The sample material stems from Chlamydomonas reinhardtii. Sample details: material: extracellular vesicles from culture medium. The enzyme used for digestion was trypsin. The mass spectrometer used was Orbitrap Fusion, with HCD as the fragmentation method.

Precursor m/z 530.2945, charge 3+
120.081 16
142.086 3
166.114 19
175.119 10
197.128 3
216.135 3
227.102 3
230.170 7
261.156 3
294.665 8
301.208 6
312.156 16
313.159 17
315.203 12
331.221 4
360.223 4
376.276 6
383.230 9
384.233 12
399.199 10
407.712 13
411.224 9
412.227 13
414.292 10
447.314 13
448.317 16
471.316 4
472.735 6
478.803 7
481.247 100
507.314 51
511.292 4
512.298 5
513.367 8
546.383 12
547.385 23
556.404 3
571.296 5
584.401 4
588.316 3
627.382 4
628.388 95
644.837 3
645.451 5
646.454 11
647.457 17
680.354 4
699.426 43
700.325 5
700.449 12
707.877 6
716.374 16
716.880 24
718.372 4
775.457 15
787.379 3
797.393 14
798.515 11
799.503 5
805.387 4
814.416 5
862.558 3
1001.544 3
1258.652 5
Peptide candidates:
1. [+229.1629]-ALVDFPEQERR, 99%
Chemical formula: C67[13C]4H114N19[15N]O21 | Calculated mass: 1587.8572 Da | Error: +2.8 ppm | Matched intensity: 46% | Bond coverage: 7 of 10 | Protein match: Large ribosomal subunit protein eL14 domain-containing protein (CHLRE_17g701200v5, A8IQE3) | Protein's organism: Chlamydomonas reinhardtii | Residues the ladder does not order: V3-D4, P6-E7, Q8-E9
Fragment assignments: {"y7²⁺": 481.247, "b4": 628.388, "y2²⁺": 166.114, "imm(F)": 120.081, "b5": 775.457, "y6-NH3": 797.393, "y6²⁺": 407.712, "b2": 414.292, "y6-NH3²⁺": 399.199, "y1": 175.119, "y4²⁺": 294.665, "whole tag": 230.170, "y7-NH3²⁺": 472.735, "b10²⁺": 707.877, "b1": 301.208, "b9": 1258.652, "y4-NH3": 571.296, "y6": 814.416, "y2": 331.221, "y10²⁺": 644.837, "internal-PE": 227.102, "b7": 1001.544}